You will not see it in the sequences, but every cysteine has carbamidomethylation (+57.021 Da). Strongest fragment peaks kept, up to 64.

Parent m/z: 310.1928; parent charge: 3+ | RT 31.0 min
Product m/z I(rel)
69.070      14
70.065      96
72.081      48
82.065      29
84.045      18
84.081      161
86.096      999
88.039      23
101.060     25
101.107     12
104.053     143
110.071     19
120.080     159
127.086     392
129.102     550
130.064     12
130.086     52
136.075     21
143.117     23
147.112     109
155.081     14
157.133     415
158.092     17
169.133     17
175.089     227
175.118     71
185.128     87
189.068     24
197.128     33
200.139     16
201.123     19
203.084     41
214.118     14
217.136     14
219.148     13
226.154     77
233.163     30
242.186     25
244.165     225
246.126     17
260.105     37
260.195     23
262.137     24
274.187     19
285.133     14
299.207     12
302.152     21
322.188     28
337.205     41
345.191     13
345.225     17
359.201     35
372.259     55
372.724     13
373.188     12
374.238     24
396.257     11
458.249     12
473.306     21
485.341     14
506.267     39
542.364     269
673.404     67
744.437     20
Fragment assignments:
  147.11 y1+
  244.17 y2+
  372.26 y3+
  485.34 y4+
  542.36 y5+
  673.40 y6+
  337.21 y6++
  744.44 y7+
  372.72 y7++
  185.13 b2+
  129.10 y1-H2O+
  130.09 y1-NH3+
  226.15 y2-H2O+
  157.13 a2+
  175.09 AM-CO internal
  189.07 MG internal
  203.08 AM internal
  242.19 LK internal
  260.11 AMG internal
  299.21 GLK internal
  302.15 MGL internal
  373.19 LAMG internal
  396.26 GLKP internal
  70.07 imm P
  84.08 imm K-NH3
  86.10 imm L/I
  101.11 imm K
  104.05 imm M
Possible peptides:
1. ALAMGLKPK (99%)
PTMs: none
Molecular formula: C42H77N11O10S
Mass error: -1.1 ppm
Protein's organism: Mytilus edulis
Observed mass: 927.557 Da

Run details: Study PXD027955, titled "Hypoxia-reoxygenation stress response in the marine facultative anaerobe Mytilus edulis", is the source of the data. Sample: Mytilus edulis. enzyme=trypsin. The experiment used Q Exactive as its mass spectrometer.